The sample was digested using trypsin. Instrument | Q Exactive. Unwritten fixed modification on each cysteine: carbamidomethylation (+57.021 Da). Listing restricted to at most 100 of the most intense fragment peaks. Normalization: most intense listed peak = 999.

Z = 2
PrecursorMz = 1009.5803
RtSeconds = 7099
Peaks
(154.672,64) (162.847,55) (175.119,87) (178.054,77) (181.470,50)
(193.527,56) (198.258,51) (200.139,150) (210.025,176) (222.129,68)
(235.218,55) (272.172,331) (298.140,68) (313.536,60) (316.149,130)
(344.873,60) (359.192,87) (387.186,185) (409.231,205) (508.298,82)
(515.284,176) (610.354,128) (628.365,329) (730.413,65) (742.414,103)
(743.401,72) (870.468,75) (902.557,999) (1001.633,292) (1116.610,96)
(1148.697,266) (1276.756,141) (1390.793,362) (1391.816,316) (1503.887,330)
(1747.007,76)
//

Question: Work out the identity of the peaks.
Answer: 175.119 is y1 | 200.139 is internal AK | 272.172 is y2 | 298.140 is b3-H2O | 316.149 is b3 | 359.192 is a4 | 387.186 is b4 | 409.231 is y3 | 508.298 is y4 | 515.284 is b5 | 610.354 is b6-H2O | 628.365 is b6 | 742.414 is b7 | 870.468 is b8 | 902.557 is y8 | 1001.633 is y9 | 1116.610 is b10 | 1148.697 is y10 | 1276.756 is y11 | 1390.793 is y12 | 1503.887 is y13 | 1747.007 is b16

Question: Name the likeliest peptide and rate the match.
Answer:
1. ISDAKLNQFVPLALVHPR: secure

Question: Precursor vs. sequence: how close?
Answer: Theoretical m/z 1009.5809; mass error -0.6 ppm.

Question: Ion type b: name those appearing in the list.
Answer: b3, b4, b5, b6, b7, b8, b10 and b16.